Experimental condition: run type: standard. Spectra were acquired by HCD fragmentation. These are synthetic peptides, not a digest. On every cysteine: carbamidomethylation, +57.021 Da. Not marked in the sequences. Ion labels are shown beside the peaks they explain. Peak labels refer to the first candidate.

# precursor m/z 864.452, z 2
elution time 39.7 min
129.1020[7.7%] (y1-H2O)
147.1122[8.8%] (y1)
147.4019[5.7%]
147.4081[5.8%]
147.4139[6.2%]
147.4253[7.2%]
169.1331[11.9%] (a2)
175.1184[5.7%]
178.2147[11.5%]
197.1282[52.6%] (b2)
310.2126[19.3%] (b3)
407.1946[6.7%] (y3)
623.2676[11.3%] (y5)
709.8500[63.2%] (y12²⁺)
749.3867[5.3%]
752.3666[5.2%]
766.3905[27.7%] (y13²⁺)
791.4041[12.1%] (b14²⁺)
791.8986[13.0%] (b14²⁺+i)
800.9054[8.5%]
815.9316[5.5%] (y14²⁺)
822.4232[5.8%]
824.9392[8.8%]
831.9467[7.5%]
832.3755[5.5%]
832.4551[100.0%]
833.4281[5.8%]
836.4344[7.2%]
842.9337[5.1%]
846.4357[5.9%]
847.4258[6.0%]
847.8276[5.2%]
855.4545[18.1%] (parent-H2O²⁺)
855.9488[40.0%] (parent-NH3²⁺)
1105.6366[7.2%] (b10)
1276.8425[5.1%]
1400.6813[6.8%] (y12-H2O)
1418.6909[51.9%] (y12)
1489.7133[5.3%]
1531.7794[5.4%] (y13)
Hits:
  PVIPNLLSRDSEMEK (90%)
Modified residues: none
Molecular formula: C74H126N20O25S
Share of listed intensity explained: 61%
Neutral mass: 1726.889 Da